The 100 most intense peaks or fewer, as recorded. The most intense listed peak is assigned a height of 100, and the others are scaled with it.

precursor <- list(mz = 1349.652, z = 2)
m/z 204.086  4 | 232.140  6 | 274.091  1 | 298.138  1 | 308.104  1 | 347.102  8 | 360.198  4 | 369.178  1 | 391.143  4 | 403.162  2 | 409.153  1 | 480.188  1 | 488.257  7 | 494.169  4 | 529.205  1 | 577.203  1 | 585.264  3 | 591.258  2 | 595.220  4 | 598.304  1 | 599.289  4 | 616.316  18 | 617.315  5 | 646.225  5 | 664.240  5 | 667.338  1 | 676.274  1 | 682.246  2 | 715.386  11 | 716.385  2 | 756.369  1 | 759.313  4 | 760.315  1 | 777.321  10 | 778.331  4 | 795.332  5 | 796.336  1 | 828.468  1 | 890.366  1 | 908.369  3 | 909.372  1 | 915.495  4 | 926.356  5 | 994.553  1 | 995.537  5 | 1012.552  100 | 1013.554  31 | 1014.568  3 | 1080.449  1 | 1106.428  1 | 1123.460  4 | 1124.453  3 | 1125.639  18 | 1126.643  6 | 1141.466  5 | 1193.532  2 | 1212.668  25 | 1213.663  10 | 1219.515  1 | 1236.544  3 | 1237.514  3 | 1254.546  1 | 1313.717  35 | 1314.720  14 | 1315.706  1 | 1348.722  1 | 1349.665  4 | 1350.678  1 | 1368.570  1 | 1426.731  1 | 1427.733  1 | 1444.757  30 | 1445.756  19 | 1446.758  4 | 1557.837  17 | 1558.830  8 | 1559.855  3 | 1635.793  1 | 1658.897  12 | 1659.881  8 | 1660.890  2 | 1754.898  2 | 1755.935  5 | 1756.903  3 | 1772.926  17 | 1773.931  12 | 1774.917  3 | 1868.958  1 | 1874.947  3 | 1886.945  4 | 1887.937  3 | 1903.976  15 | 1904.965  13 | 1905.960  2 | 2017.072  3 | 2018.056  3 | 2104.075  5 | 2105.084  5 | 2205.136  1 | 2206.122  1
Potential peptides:
- DAC[Carbamidomethyl]FTSLMNTLMTSLPSLVQQQGR	0.99
Monoisotopic mass: 2697.2924 Da; Bond coverage: 20 of 23; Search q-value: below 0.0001; Species: Mus musculus; Observed mass: 2697.289 Da
Peak labels: y2 (232.14), internal C[Carbamidomethyl]F (308.10), b3 (347.10), y3 (360.20), internal C[Carbamidomethyl]FT-H2O (391.14), internal C[Carbamidomethyl]FT (409.15), internal AC[Carbamidomethyl]FT (480.19), y4 (488.26), b4 (494.17), b5-H2O (577.20), b5 (595.22), y5-NH3 (599.29), y5 (616.32), y5 iso1 (617.32), b6-H2O (664.24), b6 (682.25), y6 (715.39), y6 iso1 (716.39), b7-H2O (777.32), b7-H2O iso1 (778.33), b7 (795.33), b7 iso1 (796.34), y7 (828.47), b8-H2O (908.37), b8-H2O iso1 (909.37), y8 (915.50), y9-H2O (994.55), y9-NH3 (995.54), y9 (1012.55), y9 iso1 (1013.55), b10-H2O (1123.46), y10 (1125.64), y10 iso1 (1126.64), b10 (1141.47), y11 (1212.67), y11 iso1 (1213.66), b11-H2O (1236.54), b11-NH3 (1237.51), b11 (1254.55), y12 (1313.72), y12 iso1 (1314.72), b12-NH3 (1368.57), y13-H2O (1426.73), y13-NH3 (1427.73), y13 (1444.76), y13 iso1 (1445.76), y13 iso2 (1446.76), y14 (1557.84), y14 iso1 (1558.83), y15 (1658.90), y16 (1772.93), y16 iso1 (1773.93), y17-NH3 (1886.95), y17-NH3 iso1 (1887.94), y17 (1903.98), y17 iso1 (1904.97), y17 iso2 (1905.96), y18 (2017.07), y19 (2104.08), y19 iso1 (2105.08), y20 (2205.14), y20 iso1 (2206.12)

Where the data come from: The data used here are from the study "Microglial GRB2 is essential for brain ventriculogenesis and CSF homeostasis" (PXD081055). Source organism: Mus musculus. Sample conditions: material: whole brain; genotype: wild type (Grb2 fl/fl control). The proteins had been digested by trypsin. Acquisition details: instrument Q Exactive Plus, fragmentation HCD.